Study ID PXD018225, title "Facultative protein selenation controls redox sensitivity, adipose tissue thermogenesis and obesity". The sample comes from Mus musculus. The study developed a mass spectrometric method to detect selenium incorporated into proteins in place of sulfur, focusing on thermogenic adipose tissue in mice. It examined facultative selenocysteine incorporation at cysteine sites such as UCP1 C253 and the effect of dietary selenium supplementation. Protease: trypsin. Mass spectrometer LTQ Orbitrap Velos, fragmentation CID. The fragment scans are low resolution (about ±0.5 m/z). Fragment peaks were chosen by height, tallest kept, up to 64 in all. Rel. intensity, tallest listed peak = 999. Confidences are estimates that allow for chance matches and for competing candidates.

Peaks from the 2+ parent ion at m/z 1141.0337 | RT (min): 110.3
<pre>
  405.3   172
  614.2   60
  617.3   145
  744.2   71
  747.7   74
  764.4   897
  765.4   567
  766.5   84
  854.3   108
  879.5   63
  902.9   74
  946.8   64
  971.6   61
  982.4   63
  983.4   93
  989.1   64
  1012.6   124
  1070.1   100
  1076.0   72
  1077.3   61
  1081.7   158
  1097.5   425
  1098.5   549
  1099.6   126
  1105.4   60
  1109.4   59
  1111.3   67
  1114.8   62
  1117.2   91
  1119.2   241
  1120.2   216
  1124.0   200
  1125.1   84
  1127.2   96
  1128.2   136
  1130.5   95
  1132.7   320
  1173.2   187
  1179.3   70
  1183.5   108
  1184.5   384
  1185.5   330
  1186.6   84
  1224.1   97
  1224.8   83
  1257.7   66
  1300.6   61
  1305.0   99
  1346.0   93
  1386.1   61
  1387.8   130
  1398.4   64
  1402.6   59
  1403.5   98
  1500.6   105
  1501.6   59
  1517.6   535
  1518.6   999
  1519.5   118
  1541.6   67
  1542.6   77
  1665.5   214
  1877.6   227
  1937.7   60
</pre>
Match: [TMT6plex]-DFTFNQDSFADFPDMVR
ID confidence: near certain, 99%
PTMs: a TMT 6/10/11-plex tag on the N-terminus | Mass error: +7.4 ppm | Matched intensity: 39% | Backbone bonds with an ion: 8 of 16 | Taxon: Mus musculus | Neutral mass: 2280.053 Da
Ion assignments: 764.4: y6, 765.4: y6 13C, 1517.6: b11, 1097.5: y9 or b7, 1184.5: y10, 1185.5: y10 13C, 405.3: y3, 617.3: y5, 854.3: b5, 1500.6: b11-NH3, 1542.6: y13 13C, 1541.6: y13, 879.5: y7, 982.4: b6, 1501.6: b11-NH3 13C, 1402.6: b10